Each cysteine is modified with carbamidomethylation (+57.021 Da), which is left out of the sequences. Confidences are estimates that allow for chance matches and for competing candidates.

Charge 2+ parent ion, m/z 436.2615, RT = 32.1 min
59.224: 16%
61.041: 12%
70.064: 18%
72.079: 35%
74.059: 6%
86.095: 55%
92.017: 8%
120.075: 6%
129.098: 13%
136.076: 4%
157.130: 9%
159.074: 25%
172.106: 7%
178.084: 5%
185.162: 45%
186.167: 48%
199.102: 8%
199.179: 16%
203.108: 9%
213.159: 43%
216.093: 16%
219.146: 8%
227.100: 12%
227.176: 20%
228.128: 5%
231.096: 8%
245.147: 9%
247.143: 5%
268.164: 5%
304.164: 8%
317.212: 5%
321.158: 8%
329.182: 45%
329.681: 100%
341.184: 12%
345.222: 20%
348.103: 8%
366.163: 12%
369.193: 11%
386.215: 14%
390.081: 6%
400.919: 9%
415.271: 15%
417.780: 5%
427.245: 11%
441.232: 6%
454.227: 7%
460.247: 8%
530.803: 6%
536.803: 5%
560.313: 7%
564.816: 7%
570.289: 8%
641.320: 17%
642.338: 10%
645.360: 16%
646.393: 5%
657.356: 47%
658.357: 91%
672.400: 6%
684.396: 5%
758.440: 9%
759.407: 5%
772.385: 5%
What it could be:
1) LLAQELGK - 80%
Peak identities:
- Imm-L/I, 86.10
- a2, 199.18
- b2, 227.18
- y3, 317.21
- y6, 645.36
- y7, 758.44

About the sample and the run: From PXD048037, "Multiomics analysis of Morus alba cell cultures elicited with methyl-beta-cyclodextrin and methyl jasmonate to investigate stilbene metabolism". The sample was sourced from Morus alba. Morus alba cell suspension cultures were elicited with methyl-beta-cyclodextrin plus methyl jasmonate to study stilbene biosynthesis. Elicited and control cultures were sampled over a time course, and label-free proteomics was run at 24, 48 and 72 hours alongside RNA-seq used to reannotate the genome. Conditions of this sample: material: suspension culture cells; extract: total protein, phenol extraction, tryptic digest. The proteins had been digested by trypsin. Fragmentation: CID; instrument: 6550 iFunnel Q-TOF LC/MS.